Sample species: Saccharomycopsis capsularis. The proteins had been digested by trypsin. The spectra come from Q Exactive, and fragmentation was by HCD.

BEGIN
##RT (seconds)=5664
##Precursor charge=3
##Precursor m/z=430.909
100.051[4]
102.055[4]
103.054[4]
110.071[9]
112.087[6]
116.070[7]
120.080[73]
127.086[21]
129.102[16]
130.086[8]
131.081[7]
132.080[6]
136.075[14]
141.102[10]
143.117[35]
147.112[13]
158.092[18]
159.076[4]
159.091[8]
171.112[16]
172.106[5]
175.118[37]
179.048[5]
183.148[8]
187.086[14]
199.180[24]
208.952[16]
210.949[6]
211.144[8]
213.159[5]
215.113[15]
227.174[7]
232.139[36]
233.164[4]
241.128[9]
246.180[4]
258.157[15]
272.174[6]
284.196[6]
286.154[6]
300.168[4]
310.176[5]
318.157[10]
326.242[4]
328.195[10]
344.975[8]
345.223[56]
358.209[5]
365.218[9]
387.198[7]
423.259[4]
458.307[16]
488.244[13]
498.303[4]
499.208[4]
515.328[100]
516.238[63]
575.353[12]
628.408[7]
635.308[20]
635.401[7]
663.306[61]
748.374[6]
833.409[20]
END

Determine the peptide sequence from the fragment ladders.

Precursor m/z = 430.909, charge = 3+, neutral mass = 1289.705 Da.

y ions: C-terminus first, starting mass water plus a proton (19.018):
y1 175.118: +156.100 = R
y2 232.139: +57.021 = G
y3 345.223: +113.084 = L/I
y4 458.307: +113.084 = L/I
y5 515.328: +57.021 = G
y6 628.408: +113.080 = L/I
From: last y ion; to: whole peptide (MH+); difference: 662.30 = a gap, not read here

The b ladder begins at 1.007 (a proton) and is read from the N-terminus:
b2 258.157: +257.150 = a gap that could be E + K, or R + T
b3 387.198: +129.041 = E
b4 516.238: +129.040 = E
b5 663.306: +147.068 = F
b7 833.409: +170.103 = a gap that could be A + V, or G + L/I

From these steps alone: <gap 257.150>EEFLGLLGR. Read L as L or I.

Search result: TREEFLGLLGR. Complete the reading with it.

TR accounts for the 257.150 gap (calc. 257.149).
Whole peptide: calculated 1289.709 Da, measured 1289.705.

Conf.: 99%
Peak assignments:
ion	m/z
y(1)	175.118
y(2)	232.139
y(3)	345.223
y(4)	458.307
y(5)	515.328
y(6)	628.408
b(2)	258.157
b(3)	387.198
b(4)	516.238
b(5)	663.306
b(7)	833.409
y(1)-NH3	158.092
y(2)-NH3	215.113
y(3)-NH3	328.195
y(5)-NH3	498.303
b(2)-NH3	241.128
b(4)-NH3	499.208
a(4)	488.244
a(5)	635.308
int. LG-CO	143.117
int. LG	171.112
int. LL-CO	199.180
int. LL	227.174
int. LGL	284.196
imm(E)	102.055
imm(R-NH3)	112.087
imm(F)	120.080